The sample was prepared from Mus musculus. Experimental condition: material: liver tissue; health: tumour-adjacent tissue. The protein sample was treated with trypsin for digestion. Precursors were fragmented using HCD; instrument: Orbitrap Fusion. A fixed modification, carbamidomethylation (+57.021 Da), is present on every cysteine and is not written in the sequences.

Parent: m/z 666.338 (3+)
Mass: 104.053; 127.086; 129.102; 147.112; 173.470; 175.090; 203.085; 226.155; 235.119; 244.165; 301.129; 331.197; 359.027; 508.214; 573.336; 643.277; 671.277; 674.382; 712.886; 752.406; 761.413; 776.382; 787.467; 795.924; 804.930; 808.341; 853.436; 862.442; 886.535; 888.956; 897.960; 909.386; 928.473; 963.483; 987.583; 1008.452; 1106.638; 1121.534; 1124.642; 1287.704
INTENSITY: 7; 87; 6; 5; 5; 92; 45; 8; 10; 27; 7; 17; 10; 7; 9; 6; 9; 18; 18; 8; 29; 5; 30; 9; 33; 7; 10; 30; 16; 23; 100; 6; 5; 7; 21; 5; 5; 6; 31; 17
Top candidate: AMADSPHYHTVLTK(gg)SPK
Confidence: 90%
Theoretical neutral mass: 1995.9836 Da
Backbone bonds with an ion: 16 of 16
Protein: Cystathionine beta-synthase (Cbs, Q91WT9)
Protein positions: 56-72
Taxon: Mus musculus
Matched peaks: 104.053: immonium M, 129.102: y1-H2O, 147.112: y1, 175.090: a2, 203.085: b2, 226.155: y2-H2O, 235.119: internal-PH, 244.165: y2, 301.129: internal-HY, 331.197: y3, 573.336: y4, 674.382: y5, 712.886: y11++, 752.406: y12-H2O++, 761.413: y12++, 787.467: y6, 795.924: y13-H2O++, 804.930: y13++, 853.436: y14-H2O++, 862.442: y14++, 886.535: y7, 888.956: y15-H2O++, 897.960: y15++, 963.483: y16++, 987.583: y8, 1106.638: y9-H2O, 1124.642: y9, 1287.704: y10